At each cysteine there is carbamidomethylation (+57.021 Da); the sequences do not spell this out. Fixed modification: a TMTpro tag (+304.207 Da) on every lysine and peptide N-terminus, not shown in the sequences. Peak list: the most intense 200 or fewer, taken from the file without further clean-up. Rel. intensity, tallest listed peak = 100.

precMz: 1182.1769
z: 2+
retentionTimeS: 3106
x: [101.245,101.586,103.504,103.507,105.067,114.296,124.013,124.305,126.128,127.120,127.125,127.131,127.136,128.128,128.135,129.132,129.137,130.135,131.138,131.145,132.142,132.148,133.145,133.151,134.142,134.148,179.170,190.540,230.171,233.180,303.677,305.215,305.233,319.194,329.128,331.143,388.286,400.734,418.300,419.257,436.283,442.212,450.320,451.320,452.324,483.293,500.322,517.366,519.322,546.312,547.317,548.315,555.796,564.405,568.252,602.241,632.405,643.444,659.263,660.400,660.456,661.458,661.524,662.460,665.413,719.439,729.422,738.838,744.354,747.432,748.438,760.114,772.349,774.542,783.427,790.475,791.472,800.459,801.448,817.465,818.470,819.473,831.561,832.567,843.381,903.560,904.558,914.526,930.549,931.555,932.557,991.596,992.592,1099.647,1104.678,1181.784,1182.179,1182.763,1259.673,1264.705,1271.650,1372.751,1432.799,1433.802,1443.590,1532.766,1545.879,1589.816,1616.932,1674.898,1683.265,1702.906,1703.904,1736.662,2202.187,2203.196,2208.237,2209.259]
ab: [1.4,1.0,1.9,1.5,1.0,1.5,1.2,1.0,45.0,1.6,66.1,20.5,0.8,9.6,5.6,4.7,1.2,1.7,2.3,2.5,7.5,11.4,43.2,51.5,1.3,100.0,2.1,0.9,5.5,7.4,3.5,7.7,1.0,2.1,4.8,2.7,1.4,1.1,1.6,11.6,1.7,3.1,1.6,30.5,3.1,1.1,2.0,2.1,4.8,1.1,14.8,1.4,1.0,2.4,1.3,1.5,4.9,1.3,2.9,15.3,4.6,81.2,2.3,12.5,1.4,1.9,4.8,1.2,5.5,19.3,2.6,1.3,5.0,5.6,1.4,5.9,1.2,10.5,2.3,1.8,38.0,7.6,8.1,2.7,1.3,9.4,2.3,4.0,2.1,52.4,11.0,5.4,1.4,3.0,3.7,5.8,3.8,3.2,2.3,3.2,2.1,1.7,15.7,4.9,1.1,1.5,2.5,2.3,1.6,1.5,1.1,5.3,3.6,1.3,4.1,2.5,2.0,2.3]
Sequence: NQLSALPACLCGLPLK
Chance of being right: 99%
PTMs: only the fixed ones
Molecular formula: C92[13C]14H181N23[15N]4O28S2
Theoretical neutral mass: 2362.3362 Da
Share of listed intensity explained: 89%
Bonds covered: 14 of 15
Protein: Leucine-rich repeat and calponin homology domain-containing protein 1 (LRCH1, Q9Y2L9)
Location: 153-168
Precursor neutral mass: 2362.339 Da
Peak identities:
134.148	tag reporter
661.458	y3
127.125	tag reporter
931.555	b6
133.151	tag reporter
126.128	tag reporter
133.145	tag reporter
818.470	b5
451.320	y1
127.131	tag reporter
747.432	b4
1432.799	y10
660.400	b3
547.317	b2
662.460	y3 isotope
419.257	b1
132.148	tag reporter
932.557	b6 isotope
800.459	b5-H2O
128.128	tag reporter
903.560	a6
831.561	y5
305.215	whole tag
819.473	b5 isotope
132.142	tag reporter
790.475	a5
128.135	tag reporter
774.542	y4
991.596	y6
1702.906	b13
632.405	a3
1433.802	y10 isotope
519.322	a2
729.422	b4-H2O
329.128	int PAC
129.132	tag reporter
914.526	b6-NH3
1182.179	precursor++
1104.678	y7
1703.904	b13 isotope
1264.705	y8
452.324	y1 isotope
442.212	int LPAC
1099.647	b8
659.263	int PACLCG
331.143	int LCG
832.567	y5 isotope
748.438	b4 isotope
1545.879	y11
131.145	tag reporter
564.405	y2
904.558	a6 isotope
131.138	tag reporter
1259.673	b9
1589.816	b12
801.448	b5-NH3
719.439	a4
130.135	tag reporter
1372.751	b10
1616.932	y12
127.120	tag reporter
1674.898	a13
602.241	int PACLC
548.315	b2 isotope
992.592	y6 isotope
134.142	tag reporter
643.444	y3-H2O
129.137	tag reporter
791.472	a5 isotope
127.136	tag reporter

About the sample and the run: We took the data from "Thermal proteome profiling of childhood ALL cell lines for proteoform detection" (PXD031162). The material is from Homo sapiens. Cells heated 3 min at 8 temperatures (41–63 °C), freeze-thaw lysis, soluble fraction digested with Lys-C/trypsin, TMTpro 16-plex labeled (two cell lines per set), HiRIEF fractionation (pI 3-10), nanoLC C18 on Q Exactive HF, DDA top5 HCD. Sample conditions: material: cells; health: childhood B cell precursor acute lymphoblastic leukemia; extract: soluble protein after heat treatment; fraction: 56. The digest was prepared with trypsin. The peptide ions were fragmented by HCD; the mass spectrometer was Q Exactive HF.